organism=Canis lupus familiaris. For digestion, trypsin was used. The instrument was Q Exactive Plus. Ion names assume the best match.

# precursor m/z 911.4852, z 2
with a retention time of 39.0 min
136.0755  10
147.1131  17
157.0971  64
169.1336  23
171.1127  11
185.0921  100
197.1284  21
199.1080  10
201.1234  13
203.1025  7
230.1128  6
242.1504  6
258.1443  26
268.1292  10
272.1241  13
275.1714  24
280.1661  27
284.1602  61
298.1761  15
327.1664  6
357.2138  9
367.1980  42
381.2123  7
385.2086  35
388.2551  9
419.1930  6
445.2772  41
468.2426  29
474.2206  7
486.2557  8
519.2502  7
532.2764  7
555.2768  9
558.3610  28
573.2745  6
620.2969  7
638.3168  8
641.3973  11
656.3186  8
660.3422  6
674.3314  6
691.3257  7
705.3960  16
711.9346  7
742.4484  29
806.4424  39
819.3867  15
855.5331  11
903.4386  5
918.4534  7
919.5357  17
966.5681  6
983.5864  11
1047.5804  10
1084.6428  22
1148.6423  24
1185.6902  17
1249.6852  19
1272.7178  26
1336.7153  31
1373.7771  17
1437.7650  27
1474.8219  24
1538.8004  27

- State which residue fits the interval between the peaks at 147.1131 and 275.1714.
  Spacing 128.0583 -> glutamine (Q), residue mass 128.0586.

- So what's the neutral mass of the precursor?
  1820.956 Da. Working: subtract the proton mass 1.00728 from the m/z, then multiply by 2.

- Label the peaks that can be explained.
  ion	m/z
y1 +K	147.1131
y2 +Q	275.1714
y3 +I	388.2551
y4 +G	445.2772
y5 +L	558.3610
y6 +M[Oxidation]	705.3960
y7 +T	806.4424
y8 +I	919.5357
y9 +Q	1047.5804
y10 +T	1148.6423
y11 +T	1249.6852
y12 +S	1336.7153
y13 +T	1437.7650
y14 +T	1538.8004
b2 +SP	185.0921
b3 +V	284.1602
b4 +T	385.2086
b5 +T	486.2557
b7 +ST	674.3314
b9 +TQ	903.4386
y2-NH3	258.1443
y6-CH4SO	641.3973
y7-CH4SO	742.4484
y8-CH4SO	855.5331
y9-CH4SO	983.5864
y10-CH4SO	1084.6428
y11-CH4SO	1185.6902
y12-CH4SO	1272.7178
y12-NH3^2	660.3422
b4-H2O	367.1980
b5-H2O	468.2426
b6-H2O	555.2768
b7-H2O	656.3186
a2	157.0971
a4	357.2138
int PV-CO	169.1336
int LG	171.1127
int PV	197.1284
int VT	201.1234
int TT	203.1025
int TQ	230.1128
int QI	242.1504
int PVT-H2O	280.1661
int PVT	298.1761
int TM[Oxidation]LG	419.1930

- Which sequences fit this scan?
  1) SPVTTSTTQITM[Oxidation]LGIQK [0.99]

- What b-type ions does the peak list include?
  b2, b3, b4, b5, b7 and b9.

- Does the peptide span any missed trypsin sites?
  It has none.